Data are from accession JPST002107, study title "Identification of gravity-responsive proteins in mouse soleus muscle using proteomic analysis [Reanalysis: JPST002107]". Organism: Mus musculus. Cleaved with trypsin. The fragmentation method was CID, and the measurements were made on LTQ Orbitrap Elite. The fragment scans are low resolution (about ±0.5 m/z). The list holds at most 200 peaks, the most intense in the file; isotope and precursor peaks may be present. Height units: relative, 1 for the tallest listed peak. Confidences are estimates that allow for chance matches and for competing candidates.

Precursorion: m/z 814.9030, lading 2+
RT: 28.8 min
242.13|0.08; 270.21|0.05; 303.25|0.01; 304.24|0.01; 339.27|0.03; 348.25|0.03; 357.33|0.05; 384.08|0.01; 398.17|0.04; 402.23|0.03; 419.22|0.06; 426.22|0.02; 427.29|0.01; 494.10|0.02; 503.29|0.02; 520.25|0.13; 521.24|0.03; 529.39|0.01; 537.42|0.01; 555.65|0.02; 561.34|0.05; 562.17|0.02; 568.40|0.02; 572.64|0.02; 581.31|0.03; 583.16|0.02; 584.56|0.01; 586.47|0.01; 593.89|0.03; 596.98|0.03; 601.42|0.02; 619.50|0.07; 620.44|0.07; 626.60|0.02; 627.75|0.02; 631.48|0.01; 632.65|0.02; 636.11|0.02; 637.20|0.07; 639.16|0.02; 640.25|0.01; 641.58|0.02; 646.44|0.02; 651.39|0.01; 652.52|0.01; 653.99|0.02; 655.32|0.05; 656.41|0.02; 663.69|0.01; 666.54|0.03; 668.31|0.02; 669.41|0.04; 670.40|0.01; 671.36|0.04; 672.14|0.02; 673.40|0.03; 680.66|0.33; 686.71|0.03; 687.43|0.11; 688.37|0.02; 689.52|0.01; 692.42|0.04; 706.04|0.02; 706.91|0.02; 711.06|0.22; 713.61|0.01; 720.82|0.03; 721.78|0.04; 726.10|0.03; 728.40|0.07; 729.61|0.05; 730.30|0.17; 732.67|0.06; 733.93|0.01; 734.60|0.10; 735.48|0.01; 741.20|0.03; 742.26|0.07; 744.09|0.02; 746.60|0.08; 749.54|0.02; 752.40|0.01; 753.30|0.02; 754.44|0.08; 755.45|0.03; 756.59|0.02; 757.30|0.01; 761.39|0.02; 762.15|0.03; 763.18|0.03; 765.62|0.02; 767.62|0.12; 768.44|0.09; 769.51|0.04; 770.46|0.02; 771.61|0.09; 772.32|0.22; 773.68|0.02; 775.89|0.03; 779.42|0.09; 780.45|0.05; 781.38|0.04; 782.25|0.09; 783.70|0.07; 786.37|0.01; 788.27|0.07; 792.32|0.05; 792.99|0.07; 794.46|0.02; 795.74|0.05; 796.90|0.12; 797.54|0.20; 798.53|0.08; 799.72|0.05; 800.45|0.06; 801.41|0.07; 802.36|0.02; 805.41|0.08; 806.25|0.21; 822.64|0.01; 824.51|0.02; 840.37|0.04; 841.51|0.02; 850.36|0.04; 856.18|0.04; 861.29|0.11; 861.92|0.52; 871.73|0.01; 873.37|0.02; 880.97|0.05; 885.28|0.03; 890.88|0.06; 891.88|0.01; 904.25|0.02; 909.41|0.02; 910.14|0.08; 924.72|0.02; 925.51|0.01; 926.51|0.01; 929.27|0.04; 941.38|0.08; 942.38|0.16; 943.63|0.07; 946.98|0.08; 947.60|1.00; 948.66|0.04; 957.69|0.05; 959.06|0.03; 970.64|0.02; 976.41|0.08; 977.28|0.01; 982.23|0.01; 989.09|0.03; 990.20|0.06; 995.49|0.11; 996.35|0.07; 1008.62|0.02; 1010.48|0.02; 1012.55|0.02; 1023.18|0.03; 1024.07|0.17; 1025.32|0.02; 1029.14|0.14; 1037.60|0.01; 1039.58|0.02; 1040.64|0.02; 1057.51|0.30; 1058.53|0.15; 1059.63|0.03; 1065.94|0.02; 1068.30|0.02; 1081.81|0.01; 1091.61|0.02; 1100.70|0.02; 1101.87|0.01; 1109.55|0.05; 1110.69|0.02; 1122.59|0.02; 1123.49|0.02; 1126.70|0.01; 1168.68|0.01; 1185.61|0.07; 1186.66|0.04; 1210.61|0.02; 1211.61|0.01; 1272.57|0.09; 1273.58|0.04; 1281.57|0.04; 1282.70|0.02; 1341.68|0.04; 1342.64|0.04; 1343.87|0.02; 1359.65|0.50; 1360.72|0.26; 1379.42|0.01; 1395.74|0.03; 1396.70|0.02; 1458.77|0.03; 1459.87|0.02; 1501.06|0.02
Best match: (+57.02)-IVSSKDYC(+57.02)VTANSK (moderate)
Ions assigned: 348.25 is y_3, 419.22 is y_4, 520.25 is y_5, 619.50 is y_6, 779.42 is y_7, 942.38 is y_8, 1057.51 is y_9, 1185.61 is y_10, 1272.57 is y_11, 1359.65 is y_12, 680.66 is y_12++, 1458.77 is y_13, 270.21 is b_2, 357.33 is b_3, 687.43 is b_6, 850.36 is b_7, 1109.55 is b_9, 1281.57 is b_11, 1395.74 is b_12, 402.23 is y_4-NH3, 503.29 is y_5-NH3, 1341.68 is y_12-H2O, 1342.64 is y_12-NH3, 339.27 is b_3-H2O, 426.22 is b_4-H2O, 669.41 is b_6-H2O, 242.13 is a_2, 806.25 is prec-H2O++, 521.24 is y_5 13C, 688.37 is b_6 13C, 780.45 is y_7 13C, 1058.53 is y_9 13C, 1110.69 is b_9 13C, 1186.66 is y_10 13C, 1273.58 is y_11 13C, 1282.70 is b_11 13C, 1360.72 is y_12 13C, 1396.70 is b_12 13C, 1459.87 is y_13 13C